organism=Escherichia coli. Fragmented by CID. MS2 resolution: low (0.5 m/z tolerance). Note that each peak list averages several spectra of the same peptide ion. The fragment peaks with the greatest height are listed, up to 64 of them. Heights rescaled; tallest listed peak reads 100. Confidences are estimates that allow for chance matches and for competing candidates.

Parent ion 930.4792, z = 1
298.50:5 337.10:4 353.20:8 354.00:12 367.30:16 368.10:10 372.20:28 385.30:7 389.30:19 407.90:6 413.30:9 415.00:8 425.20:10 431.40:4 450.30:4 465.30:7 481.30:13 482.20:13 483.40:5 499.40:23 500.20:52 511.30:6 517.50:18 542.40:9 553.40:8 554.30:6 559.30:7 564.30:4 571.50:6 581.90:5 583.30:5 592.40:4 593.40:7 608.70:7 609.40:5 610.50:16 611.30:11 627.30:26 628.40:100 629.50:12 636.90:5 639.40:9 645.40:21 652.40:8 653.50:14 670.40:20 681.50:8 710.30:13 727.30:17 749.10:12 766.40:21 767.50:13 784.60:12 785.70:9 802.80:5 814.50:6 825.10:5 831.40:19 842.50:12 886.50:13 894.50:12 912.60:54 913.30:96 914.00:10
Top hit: VWQQQGGK
Posterior probability: 0.99
Other candidates: nothing close
Modified residues: none; Elemental formula: C41H63N13O12; Calculated monoisotopic mass: 929.4719 Da; Explained intensity: 40%
Fragment matches: 372.20 -> y(4)-17, 389.30 -> y(4), 500.20 -> y(5)-17, 542.40 -> b(4), 628.40 -> y(6)-17, 629.50 -> y(6)-17 M+1, 645.40 -> y(6), 652.40 -> b(5)-18, 670.40 -> b(5), 766.40 -> b(7)-18, 767.50 -> b(7)-18 M+1, 831.40 -> y(7), 912.60 -> precursor-18